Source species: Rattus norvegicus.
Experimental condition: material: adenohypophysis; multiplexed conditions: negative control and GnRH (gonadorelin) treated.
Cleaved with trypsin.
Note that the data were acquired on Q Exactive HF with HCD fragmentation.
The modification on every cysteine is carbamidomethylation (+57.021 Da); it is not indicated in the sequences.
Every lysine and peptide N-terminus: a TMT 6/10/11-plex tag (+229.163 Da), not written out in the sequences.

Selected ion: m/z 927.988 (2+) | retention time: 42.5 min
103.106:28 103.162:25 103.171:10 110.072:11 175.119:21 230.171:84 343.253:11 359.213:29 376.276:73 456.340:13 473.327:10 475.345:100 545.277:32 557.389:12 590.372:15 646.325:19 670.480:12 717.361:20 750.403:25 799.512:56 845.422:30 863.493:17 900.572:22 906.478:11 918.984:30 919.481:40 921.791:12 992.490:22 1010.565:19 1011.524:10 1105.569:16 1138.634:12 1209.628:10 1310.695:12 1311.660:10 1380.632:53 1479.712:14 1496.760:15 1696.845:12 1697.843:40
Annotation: 376.276 is y1 | 475.345 is y2 | 590.372 is y3 | 750.403 is y4 | 863.493 is y5 | 1010.565 is y6 | 1310.695 is y9 | 1496.760 is y11 | 359.213 is b1 | 545.277 is b3 | 646.325 is b4 | 717.361 is b5 | 845.422 is b6 | 992.490 is b7 | 1105.569 is b8 | 1380.632 is b10 | 1479.712 is b11 | 918.984 is parent-H2O 2+ | 919.481 is parent-NH3 2+ | 230.171 is intact tag
Potential peptides:
1. EGETAQFLCDVK [99%]
PTMs: only the fixed ones
Formula: C75[13C]8H133N17[15N]2O26S
Cleavages seen: 10 of 11
Protein match: AH receptor-interacting protein (Aip, Q5FWY5)
Location: 82-93